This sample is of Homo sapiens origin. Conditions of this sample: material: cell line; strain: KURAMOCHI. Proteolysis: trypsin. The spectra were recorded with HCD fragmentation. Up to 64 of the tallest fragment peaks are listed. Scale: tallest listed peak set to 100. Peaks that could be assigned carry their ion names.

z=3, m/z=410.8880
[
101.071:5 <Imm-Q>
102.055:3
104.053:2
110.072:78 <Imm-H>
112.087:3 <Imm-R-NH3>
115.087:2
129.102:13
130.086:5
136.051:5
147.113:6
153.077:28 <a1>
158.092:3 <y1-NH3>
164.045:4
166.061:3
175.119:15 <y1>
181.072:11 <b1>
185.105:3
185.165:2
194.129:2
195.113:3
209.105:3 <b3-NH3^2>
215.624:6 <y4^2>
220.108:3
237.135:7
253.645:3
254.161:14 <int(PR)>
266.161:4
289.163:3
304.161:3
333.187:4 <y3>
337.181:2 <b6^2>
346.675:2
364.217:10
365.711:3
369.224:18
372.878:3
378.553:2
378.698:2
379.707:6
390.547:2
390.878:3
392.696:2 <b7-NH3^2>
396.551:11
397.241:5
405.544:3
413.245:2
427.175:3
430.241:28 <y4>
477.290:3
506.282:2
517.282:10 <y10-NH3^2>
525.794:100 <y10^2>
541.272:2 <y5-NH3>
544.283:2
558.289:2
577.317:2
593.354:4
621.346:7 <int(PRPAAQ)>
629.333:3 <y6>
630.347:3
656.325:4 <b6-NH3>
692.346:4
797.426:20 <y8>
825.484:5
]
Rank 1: (carb)-HPRPAAQPSAR (confidence 0.99)
Molecular formula: C51H83N21O15; Monoisotopic mass: 1229.6378 Da; Explained intensity: 66%; Source protein: Mitochondrial carrier homolog 1 (MTCH1, Q9NZJ7); Residues: 53-63; Protein's organism: Homo sapiens